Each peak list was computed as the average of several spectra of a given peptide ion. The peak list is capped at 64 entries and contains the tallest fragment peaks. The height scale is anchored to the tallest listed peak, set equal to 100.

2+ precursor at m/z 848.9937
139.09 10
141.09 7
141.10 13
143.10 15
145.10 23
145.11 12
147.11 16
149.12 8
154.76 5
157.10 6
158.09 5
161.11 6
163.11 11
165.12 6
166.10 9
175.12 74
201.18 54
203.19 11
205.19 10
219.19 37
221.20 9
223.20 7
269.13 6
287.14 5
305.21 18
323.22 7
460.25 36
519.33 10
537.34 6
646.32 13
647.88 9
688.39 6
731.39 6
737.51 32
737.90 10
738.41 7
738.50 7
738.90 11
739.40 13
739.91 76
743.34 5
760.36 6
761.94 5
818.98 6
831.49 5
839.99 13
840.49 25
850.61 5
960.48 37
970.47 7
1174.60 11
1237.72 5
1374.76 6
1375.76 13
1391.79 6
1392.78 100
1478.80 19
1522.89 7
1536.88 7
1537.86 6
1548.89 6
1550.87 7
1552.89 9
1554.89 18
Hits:
1. [iTRAQ8plex]-K[iTRAQ8plex]ISNGEGVER | 99%
Mods: an iTRAQ 8-plex tag on the N-terminus and an iTRAQ 8-plex tag on K1 | Chemical formula: C58[13C]14H125N21[15N]2O23 | From protein: Large ribosomal subunit protein bL19 (rplS, P0A7K6) | Location: 63-72 | Taxon: Escherichia coli | Order not shown by the fragments: G5-E6, V8-E9
Peak identities: 158.09: y1-NH3; 175.12: y1; 287.14: y2-NH3; 305.21: whole tag; 460.25: y4; 646.32: y6; 647.88: b7^2; 737.51: b1; 738.50: b1+i; 743.34: y7-NH3; 760.36: y7; 761.94: b9^2; 839.99: precursor-H2O^2; 840.49: precursor-NH3^2; 850.61: b2; 960.48: y9; 1237.72: b6; 1522.89: b9

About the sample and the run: The sample was prepared from Escherichia coli. Method used for fragmentation: HCD.